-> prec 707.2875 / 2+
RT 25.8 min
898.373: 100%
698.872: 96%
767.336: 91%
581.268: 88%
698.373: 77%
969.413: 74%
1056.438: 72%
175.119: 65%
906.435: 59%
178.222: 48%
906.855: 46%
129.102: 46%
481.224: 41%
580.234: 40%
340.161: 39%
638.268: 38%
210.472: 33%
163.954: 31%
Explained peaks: 175.119 (y1 +R); 581.268 (y5); 767.336 (y7 +AD); 898.373 (y8 +M); 969.413 (y9 +A); 1056.438 (y10 +S)
Leading candidate: AGNDSAMADGEGYR
Match confidence: 0.90
Close rivals: none in contention
Modifications: none; Monoisotopic mass: 1412.5627 Da; Matched intensity: 45%; Cleavages seen: 6 of 13; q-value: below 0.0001; Protein match: Acyl-coenzyme A thioesterase 11 (ACOT11, Q8WXI4); Precursor neutral mass: 1412.560 Da; Residues whose order the peaks leave open: A1-D4, A8-D9, G10-Y13

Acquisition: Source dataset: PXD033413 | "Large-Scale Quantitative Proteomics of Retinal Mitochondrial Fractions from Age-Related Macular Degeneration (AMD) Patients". Organism: Homo sapiens. Sample conditions: material: retinal pigment epithelium, organelle-enriched fraction; clinical group: no AMD (Minnesota Grading System stage 1). The digestion used trypsin. What were the spectra measured on? Orbitrap Fusion Lumos.